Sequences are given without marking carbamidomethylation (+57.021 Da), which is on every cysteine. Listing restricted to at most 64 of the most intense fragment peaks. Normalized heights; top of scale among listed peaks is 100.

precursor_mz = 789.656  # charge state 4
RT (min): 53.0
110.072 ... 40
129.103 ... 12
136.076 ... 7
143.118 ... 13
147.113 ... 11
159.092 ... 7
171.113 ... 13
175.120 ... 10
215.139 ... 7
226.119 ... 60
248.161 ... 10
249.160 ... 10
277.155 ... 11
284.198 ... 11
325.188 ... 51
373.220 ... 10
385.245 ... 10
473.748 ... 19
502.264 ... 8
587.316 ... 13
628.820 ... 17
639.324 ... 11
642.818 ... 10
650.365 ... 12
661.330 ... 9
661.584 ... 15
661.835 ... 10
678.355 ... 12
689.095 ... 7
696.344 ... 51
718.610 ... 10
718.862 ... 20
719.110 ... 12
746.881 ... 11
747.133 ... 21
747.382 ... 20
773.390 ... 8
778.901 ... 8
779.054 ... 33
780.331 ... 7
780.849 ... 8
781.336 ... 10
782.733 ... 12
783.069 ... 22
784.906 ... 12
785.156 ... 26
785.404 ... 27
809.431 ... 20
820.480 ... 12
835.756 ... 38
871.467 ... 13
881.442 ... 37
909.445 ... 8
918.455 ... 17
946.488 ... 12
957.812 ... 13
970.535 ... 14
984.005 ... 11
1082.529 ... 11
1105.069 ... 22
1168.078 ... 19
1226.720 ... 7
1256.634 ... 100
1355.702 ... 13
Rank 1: GLLTQHGIPYTRPTETSNLEHLGHETPR at M+1
Confidence: 90%
Runners-up: none
Formula: C137H216N42O44
Calculated monoisotopic mass: 3153.5956 Da
Cleavages seen: 15 of 27
From protein: N-acetylglucosamine-1-phosphotransferase subunit gamma (GNPTG, Q9UJJ9)
Organism: Homo sapiens
Neutral mass: 3154.595 Da (M+1 peak)
Order not shown by the fragments: G1-L2, G7-I8, P9-R12, P13-N18, L19-E20, T26-P27
Annotation:
ion	m/z
y1	175.120
y3	373.220
y4	502.264
y5	639.324
y6	696.344
y7	809.431
y8	946.488
y8^2	473.748
y16^2	909.445
y20^2	1168.078
y20^3	779.054
y22^3	835.756
y23^3	881.442
y25^3	957.812
y25^4	718.610
y26^4	746.881
b2	171.113
b3	284.198
b4	385.245
b6	650.365
b18^2	984.005
b20^2	1105.069
b21^3	782.733
a2	143.118
prec-18^4	784.906
prec-17^4	785.156
int. LT	215.139
H immonium	110.072
Y immonium	136.076
y25^4 13C	718.862
y25^4 13C2	719.110
y26^4 13C	747.133
y26^4 13C2	747.382
b21^3 13C	783.069
prec-17^4 13C	785.404

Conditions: The sample was sourced from Homo sapiens. Sample conditions: material: bladder tissue; method: LC-MS/MS, Q Exactive HF. Proteolysis was carried out with trypsin. Peptides were fragmented with HCD.